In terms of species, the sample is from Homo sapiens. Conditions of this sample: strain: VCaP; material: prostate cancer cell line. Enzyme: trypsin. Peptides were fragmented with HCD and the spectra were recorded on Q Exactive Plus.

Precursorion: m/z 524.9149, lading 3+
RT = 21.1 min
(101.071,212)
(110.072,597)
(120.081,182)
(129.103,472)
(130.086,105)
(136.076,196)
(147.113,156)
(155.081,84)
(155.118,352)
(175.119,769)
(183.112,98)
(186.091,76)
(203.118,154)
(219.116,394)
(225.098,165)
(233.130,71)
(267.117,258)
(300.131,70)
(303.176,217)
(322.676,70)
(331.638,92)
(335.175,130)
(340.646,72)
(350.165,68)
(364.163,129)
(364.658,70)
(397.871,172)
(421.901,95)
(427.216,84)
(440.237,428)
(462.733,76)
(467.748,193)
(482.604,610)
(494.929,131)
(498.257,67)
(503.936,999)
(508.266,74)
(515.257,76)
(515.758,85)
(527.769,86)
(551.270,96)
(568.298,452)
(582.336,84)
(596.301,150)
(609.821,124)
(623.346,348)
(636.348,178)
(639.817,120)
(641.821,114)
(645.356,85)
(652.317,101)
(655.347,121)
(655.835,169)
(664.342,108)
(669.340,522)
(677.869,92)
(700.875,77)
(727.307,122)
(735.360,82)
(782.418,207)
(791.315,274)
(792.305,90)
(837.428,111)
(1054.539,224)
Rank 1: M(+15.99)FSHGSQLTQHQR (99%)
Bonds covered: 9 of 12
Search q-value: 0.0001
Source protein: Zinc finger protein 420 (ZNF420, Q8TAQ5)
Measured neutral mass: 1571.723 Da
Order not fixed by the main ion series: M1-F2, G5-Q7
Peaks accounted for: Q immonium at 101.071, H immonium at 110.072, F immonium at 120.081, y1 at 175.119, a2 at 267.117, y2 at 303.176, y5++ at 335.175, y10+++ at 397.871, y3 at 440.237, y9++ at 527.769, y4-NH3 at 551.270, y4 at 568.298, y10++ at 596.301, y11++ at 639.817, y5-NH3 at 652.317, y5 at 669.340, y6 at 782.418, b7 at 791.315, y9 at 1054.539